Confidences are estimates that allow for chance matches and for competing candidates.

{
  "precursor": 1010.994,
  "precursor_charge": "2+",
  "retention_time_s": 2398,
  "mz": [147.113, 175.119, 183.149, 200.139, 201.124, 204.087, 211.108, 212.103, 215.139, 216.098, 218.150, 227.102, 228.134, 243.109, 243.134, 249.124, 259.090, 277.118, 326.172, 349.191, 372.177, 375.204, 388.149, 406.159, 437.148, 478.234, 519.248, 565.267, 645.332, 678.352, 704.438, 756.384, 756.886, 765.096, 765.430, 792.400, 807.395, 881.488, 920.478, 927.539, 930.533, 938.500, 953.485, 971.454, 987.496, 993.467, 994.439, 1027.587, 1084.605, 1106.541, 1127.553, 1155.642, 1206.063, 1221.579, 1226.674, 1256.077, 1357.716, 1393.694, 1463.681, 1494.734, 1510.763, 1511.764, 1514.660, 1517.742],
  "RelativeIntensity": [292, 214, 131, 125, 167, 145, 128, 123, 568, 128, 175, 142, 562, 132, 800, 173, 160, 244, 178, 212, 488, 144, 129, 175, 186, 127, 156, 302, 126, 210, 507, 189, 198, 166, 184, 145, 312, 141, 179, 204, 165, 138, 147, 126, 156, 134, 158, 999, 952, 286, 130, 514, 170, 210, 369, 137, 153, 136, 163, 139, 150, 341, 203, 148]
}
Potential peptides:
1. VQFEC(cam)MAAGPPEPTFLVK | secure, 99%
PTMs: carbamidomethylation on C5; Formula: C92H141N21O26S2; Measured neutral mass: 2019.973 Da; Stretches of unproven order: V1-Q2, P11-E12, P13-V17
Annotation: y1 = 147.113, y6 = 704.438, y8 = 930.533, y9 = 1027.587, y10 = 1084.605, y11 = 1155.642, y12 = 1226.674, y13 = 1357.716, y14 = 1517.742, b2 = 228.134, b3 = 375.204, b2-NH3 = 211.108, a2 = 200.139, FEC(cam) internal = 437.148

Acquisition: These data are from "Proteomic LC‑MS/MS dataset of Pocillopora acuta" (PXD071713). Origin (species): Pocillopora acuta. Sample conditions: material: whole larvae (pool of 10); time: stage 4 settler. The proteins underwent trypsin digestion. Instrument: Q Exactive HF; fragmentation: HCD.